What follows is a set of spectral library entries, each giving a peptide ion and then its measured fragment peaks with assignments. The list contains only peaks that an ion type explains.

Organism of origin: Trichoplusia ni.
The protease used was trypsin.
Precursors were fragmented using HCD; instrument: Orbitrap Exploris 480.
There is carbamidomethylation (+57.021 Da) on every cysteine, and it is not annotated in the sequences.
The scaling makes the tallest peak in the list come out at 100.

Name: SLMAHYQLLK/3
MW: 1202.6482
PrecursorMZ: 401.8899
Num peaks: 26
129.102 14 y(1)-H2O
130.086 16 y(1)-NH3
136.075 8 imm Y
147.113 20 y(1)
173.128 100 a(2)
175.090 8 int. MA-CO
181.108 4 int. AH-CO
201.123 10 b(2)
203.084 3 int. MA
209.103 8 int. AH
217.137 5 int. LM-CO
245.132 3 int. LM
260.197 6 y(2)
292.130 6 int. YQ
301.131 4 int. HY
340.144 10 int. MAH
373.280 3 y(3)
405.214 7 int. YQL
436.754 11 y(7)^2+
500.224 4 int. AHYQ
501.339 3 y(4)
502.276 12 y(8)^2+
542.271 8 int. HYQL
664.405 15 y(5)
801.460 12 y(6)
872.506 8 y(7)
Posterior probability: 99%